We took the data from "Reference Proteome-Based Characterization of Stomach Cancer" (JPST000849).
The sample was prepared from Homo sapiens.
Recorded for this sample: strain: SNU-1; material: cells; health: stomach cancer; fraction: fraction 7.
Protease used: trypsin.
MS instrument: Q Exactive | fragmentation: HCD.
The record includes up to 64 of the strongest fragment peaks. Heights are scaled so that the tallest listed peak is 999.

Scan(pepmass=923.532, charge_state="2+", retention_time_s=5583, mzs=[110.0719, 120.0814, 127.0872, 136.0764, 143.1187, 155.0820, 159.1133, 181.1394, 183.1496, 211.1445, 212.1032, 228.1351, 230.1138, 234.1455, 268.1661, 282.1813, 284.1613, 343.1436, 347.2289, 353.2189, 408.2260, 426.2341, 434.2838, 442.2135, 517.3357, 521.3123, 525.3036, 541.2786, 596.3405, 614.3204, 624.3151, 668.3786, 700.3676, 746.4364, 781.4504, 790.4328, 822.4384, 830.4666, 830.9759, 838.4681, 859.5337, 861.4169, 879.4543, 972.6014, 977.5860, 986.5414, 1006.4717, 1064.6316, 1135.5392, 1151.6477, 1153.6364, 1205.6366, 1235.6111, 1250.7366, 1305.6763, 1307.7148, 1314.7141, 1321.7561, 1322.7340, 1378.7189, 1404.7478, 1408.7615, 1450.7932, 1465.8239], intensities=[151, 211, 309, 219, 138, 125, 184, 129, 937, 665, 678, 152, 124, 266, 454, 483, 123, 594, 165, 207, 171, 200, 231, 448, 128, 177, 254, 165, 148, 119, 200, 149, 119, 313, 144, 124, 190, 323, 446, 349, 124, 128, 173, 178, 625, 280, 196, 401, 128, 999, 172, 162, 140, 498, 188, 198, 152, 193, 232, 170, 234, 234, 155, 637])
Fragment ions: y1 +R[Label:13C(6)] at 181.1394, y4 +PVG at 434.2838, y5 +S at 521.3123, y6 +F at 668.3786, y9 +PVL at 977.5860, y10 +S at 1064.6316, y11 +S at 1151.6477, y12 +V at 1250.7366, y13 +A at 1321.7561, y14 +S at 1408.7615, y15 +G at 1465.8239, y17^2 +PL at 838.4681, b3 +GLP at 268.1661, b6 +LGS at 525.3036, b7 +A at 596.3405, y16-17^2 at 781.4504, b14-18 at 1307.7148, a2 at 143.1187, SPV internal at 284.1613, PLGSA internal at 426.2341, imm(F) at 120.0814
Leading candidate: GLPLGSAVSSPVLFSPVGR[Label:13C(6)], probability 0.99
Formula: C78[13C]6H138N22O24; Theoretical neutral mass: 1845.0456 Da; Source protein: Nuclear pore complex protein Nup133 (NUP133, Q8WUM0); Taxon: Homo sapiens; Precursor neutral mass: 1845.049 Da; Order not shown by the fragments: G1-L2, P11-L13, P16-G18